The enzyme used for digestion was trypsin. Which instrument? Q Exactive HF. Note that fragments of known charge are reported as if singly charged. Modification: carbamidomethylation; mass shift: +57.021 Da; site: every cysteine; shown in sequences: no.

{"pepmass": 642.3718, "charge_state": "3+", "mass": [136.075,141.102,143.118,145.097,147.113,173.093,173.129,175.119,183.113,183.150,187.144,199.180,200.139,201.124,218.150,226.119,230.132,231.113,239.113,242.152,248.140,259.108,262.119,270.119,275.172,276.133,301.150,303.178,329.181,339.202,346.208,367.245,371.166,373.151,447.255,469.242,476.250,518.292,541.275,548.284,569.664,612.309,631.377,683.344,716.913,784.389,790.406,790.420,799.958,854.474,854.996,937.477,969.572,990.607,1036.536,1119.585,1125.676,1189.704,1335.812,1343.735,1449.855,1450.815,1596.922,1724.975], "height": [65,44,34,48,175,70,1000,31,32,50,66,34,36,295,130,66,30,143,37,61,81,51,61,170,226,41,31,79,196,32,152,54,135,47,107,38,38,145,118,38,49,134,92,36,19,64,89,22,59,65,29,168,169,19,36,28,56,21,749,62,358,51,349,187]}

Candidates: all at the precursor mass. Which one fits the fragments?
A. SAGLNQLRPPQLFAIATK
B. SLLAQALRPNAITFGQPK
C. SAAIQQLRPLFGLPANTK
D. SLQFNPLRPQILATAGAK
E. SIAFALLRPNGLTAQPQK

Candidate D, SLQFNPLRPQILATAGAK. Count of matched b and y ions: 3 for A, 3 for B, 1 for C, 17 for D and 5 for E.

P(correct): 0.99
Explained peaks: 173.13 (a2), 1335.81 (y13), 1449.86 (y14), 1596.92 (y15), 201.12 (b2), 275.17 (y3), 329.18 (b3), 1724.98 (y16), 147.11 (y1), 969.57 (y10), 346.21 (y4), 518.29 (y6), 218.15 (y2), 447.26 (y5), 631.38 (y7), 248.14 (int QF-CO), 173.09 (int AT), 226.12 (int PQ), 854.47 (b16++), 242.15 (int LQ), 262.12 (int FN), 1125.68 (y11), 367.25 (int PLR), 145.10 (int AT-CO), 276.13 (int QF), 476.25 (b4), 200.14 (y2-H2O), 339.20 (int PQI), 183.11 (b2-H2O), 301.15 (int ATAG), 716.91 (y14-NH3++)